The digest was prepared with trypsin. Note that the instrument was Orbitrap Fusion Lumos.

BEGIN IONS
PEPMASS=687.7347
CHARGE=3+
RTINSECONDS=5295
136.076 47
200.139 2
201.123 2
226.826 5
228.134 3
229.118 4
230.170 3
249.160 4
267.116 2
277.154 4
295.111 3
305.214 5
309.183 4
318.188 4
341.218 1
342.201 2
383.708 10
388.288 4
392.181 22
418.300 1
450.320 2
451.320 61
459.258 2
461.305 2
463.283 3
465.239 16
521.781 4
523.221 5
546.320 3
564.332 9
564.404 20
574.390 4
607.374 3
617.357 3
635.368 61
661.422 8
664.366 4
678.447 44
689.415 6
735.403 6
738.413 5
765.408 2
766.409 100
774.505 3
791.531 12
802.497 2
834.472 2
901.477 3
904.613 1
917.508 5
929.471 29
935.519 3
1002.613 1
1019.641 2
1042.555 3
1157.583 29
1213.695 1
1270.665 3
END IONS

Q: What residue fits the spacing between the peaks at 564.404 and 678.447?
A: The gap comes to 114.043. The residue that fits is asparagine (N), residue mass 114.043.

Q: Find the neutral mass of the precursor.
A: Multiplying (m/z − 1.00728) by 3 gives a neutral mass of 2060.182 Da.

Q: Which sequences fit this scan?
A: [TMTpro]-GTTAMYLDLINIK[TMTpro] (99%)

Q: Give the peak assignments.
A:
766.409 → b5
635.368 → b4
451.320 → y1
136.076 → imm Y
678.447 → y3
929.471 → b6
1157.583 → b8
392.181 → YLD internal
564.404 → y2
791.531 → y4
564.332 → b3
661.422 → y3-NH3
738.413 → a5
523.221 → MYLD internal
305.214 → whole tag
277.154 → YL internal
229.118 → LD internal
249.160 → YL-CO internal
1042.555 → b7
607.374 → a4
1270.665 → b9
901.477 → a6
463.283 → b2
228.134 → IN internal
774.505 → y4-NH3
546.320 → b3-H2O
295.111 → MY internal
617.357 → b4-H2O
201.123 → LD-CO internal
267.116 → MY-CO internal
200.139 → IN-CO internal
1019.641 → y6
342.201 → LDL internal
341.218 → LIN internal
1002.613 → y6-NH3
904.613 → y5

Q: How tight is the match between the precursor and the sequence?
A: The calculated m/z is 687.7352, so the error is -0.7 ppm.

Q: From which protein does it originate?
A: Cell shape-determining protein MreC (mreC, Q6MKE1), residues 99 to 111.

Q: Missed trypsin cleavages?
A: Zero missed sites.

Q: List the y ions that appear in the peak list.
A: y1, y2, y3, y4, y5 and y6.